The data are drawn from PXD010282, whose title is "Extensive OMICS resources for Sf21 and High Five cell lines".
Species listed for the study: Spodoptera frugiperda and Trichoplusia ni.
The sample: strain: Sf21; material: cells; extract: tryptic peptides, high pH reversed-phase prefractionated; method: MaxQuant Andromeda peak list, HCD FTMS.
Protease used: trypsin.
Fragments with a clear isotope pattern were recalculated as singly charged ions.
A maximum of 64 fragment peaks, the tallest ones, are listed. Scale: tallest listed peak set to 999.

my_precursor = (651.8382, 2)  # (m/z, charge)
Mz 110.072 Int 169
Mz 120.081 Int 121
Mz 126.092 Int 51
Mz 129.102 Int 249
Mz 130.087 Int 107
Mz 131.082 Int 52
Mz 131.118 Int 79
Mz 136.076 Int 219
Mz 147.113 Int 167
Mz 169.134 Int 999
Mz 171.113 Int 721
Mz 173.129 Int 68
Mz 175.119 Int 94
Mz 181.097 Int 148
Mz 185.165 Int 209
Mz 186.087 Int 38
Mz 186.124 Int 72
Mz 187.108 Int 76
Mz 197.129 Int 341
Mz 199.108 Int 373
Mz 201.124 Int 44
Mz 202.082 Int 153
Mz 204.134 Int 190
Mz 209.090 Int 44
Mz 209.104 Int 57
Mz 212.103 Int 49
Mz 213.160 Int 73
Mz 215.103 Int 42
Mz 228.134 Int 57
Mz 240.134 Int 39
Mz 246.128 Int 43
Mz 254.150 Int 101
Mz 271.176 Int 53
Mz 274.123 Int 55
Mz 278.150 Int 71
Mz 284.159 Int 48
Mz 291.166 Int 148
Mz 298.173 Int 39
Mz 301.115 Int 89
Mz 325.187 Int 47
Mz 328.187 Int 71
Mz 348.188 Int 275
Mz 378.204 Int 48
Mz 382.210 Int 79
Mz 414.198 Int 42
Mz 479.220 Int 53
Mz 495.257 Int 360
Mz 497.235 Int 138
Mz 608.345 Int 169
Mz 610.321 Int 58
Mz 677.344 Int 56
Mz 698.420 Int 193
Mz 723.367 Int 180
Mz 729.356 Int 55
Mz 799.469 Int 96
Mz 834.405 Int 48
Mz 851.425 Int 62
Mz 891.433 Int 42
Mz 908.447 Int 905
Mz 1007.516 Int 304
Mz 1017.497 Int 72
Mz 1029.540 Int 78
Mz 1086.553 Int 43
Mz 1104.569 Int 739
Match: PTPVGQDIFGSGK - secure, 99%
Elemental formula: C58H91N15O19 | Mass error: +0.2 ppm | Matched intensity: 76% | Stretches of unproven order: P1-T2
Fragment annotation:
- y1, 147.113
- y2, 204.134
- y3, 291.166
- y4, 348.188
- y5, 495.257
- y6, 608.345
- y7, 723.367
- y8, 851.425
- y9, 908.447
- y10, 1007.516
- y11, 1104.569
- b2, 199.108
- y1-H2O, 129.102
- y1-NH3, 130.087
- y2-H2O, 186.124
- y2-NH3, 187.108
- y8-NH3, 834.405
- y11-H2O, 1086.553
- b2-H2O, 181.097
- b3-H2O, 278.150
- a2, 171.113
- internal-PV-CO, 169.134
- internal-GQ, 186.087
- internal-PV, 197.129
- internal-GSG, 202.082
- internal-PVG, 254.150
- internal-GQD, 301.115
- internal-PVGQ, 382.210
- internal-GQDI, 414.198
- internal-PVGQD, 497.235
- internal-PVGQDI, 610.321
- Imm-F, 120.081